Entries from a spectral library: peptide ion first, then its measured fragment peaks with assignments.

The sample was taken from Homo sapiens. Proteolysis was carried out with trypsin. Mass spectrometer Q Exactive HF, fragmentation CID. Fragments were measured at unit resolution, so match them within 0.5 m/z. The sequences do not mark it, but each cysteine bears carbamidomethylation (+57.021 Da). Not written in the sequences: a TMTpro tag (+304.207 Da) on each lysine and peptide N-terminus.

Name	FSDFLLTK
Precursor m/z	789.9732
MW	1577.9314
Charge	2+
305.2|114
321.1|165
451.3|684 = y1
452.3|354
510.7|98
511.4|224 = a2
522.4|167
539.3|82 = b2
552.3|629 = y2
553.4|87 = y2 M+1
558.3|99
559.4|78
576.4|154
596.2|138
597.3|104
598.4|77
607.2|96
632.4|99
651.4|231
654.3|892 = b3
655.3|257 = b3 M+1
665.4|499 = y3
690.5|99
703.4|78
706.2|77
746.4|212
754.2|145
757.6|97
758.3|134
759.1|110
764.6|223
768.1|146
772.3|871
773.4|215
778.5|309 = y4
781.0|615 = precursor-H2O++
801.3|157 = b4
803.1|262
859.6|133
914.5|621 = b5
915.6|180 = b5 M+1
925.6|928 = y5
926.5|161 = y5 M+1
959.5|93
1006.6|89
1020.6|117
1021.5|206
1027.6|676 = b6
1028.7|184 = b6 M+1
1040.6|155 = y6
1105.7|89
1110.7|153 = b7-H2O or y7-NH3
1127.6|367 = y7
1128.6|408 = b7
1274.8|127
1349.7|192
1403.8|92
1418.9|287
1419.9|237
1420.8|421
1421.8|999
1422.8|475
1423.8|515
1424.9|276
Estimated probability: 99%

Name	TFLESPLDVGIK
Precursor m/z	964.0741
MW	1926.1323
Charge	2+
344.1|73
348.3|64
366.7|92
451.3|98 = y1
452.2|72
453.2|113
494.3|80
535.6|89
564.3|76 = y2
589.5|64
600.8|64
602.3|109
613.4|68
621.6|103 = y3
635.6|94
639.4|107
656.3|82
665.5|78
677.4|63
700.3|79
702.6|90 = y4-H2O
720.5|84 = y4
752.3|110
753.3|80
769.1|109
780.7|87
790.7|70
793.1|107
795.8|96
796.6|94
797.5|74
802.3|96
810.5|127
817.4|77 = y5-H2O
820.5|66
826.0|105
826.9|102
834.1|160
836.8|89
871.4|85
873.1|153
888.0|71
890.4|70
891.4|70
893.3|71
900.8|142
907.7|134
911.4|135
912.3|95
918.6|91
920.5|170
928.4|257
929.4|67
931.5|117 = y6-NH3
932.5|169
933.3|79
946.4|999
947.5|221
949.9|123
955.2|415 = precursor-H2O++
1207.6|170 = b8
1233.7|78
1261.7|135 = y9
1772.2|65
Estimated probability: 85%
Could also be: FTIPESLDRIK, probability 15%

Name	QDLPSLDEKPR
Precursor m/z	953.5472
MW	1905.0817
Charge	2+
433.2|103 = b1
434.2|47
451.2|38
547.3|51
548.3|888 = b2
549.3|63 = b2 M+1
633.4|70 = a3
661.4|326 = b3
662.5|62 = b3 M+1
679.9|202 = y9++
704.5|210 = y3
705.5|42 = y3 M+1
758.3|39 = b4
815.3|61
816.4|43
824.4|54
827.2|55
833.5|812 = y4
834.4|146 = y4 M+1
840.4|56
851.4|41
866.4|42
878.6|41
879.4|57
891.5|42
900.2|214
901.1|999
902.0|53
909.4|47
913.0|45
914.2|46
918.6|52
921.3|56
923.6|98
925.5|116
930.5|55
935.5|280
936.4|121
944.7|187 = precursor-H2O++
945.6|49
1026.5|42
1073.6|584 = b7
1074.6|84 = b7 M+1
1148.6|68 = y7
1202.6|129 = b8
1203.6|59 = b8 M+1
1245.7|672 = y8
1246.7|173 = y8 M+1
1358.8|664 = y9
1359.8|216 = y9 M+1
1457.0|41
1473.8|133 = y10
1474.7|37 = y10 M+1
1634.9|46 = b9
1676.9|68
1733.7|38
1744.9|64
1745.9|175
1746.9|119
1748.0|101
1748.9|204
1749.9|126
1750.9|198
1752.0|97
Estimated probability: 99%

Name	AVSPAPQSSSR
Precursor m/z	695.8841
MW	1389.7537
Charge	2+
304.2|161
320.2|64
322.1|64 = y6-H2O++
323.2|107
348.2|163 = a1
375.3|107
376.3|480 = b1
407.2|80
447.3|70 = a2
467.2|64
475.3|552 = b2
527.7|72
534.3|99 = a3
550.1|92
561.3|72
562.4|370 = b3
581.3|76
614.5|75
626.4|65
632.1|135
635.7|112
642.5|89
643.4|129 = y6-H2O
644.2|99
647.0|152
650.5|118
661.4|233 = y6
662.9|173
663.9|485
664.9|103
666.6|103
669.1|91
673.0|77
673.9|128
676.2|86
678.2|853
679.3|171
680.8|162
687.0|673 = precursor-H2O++
687.8|87
730.4|384 = b5
731.5|69 = b5 M+1
732.6|66
813.4|79
829.5|341 = y8
830.4|120 = y8 M+1
898.4|71 = y9-H2O
916.5|597 = y9
917.4|148 = y9 M+1
955.5|65 = b7
956.4|63
1015.5|523 = y10
1016.5|116 = y10 M+1
1086.5|101
1161.6|177
1216.7|74 = b10
1229.8|184
1230.6|352
1231.6|175
1232.6|204
1233.7|999
1234.6|347
1235.6|413
1236.6|403
Estimated probability: 99%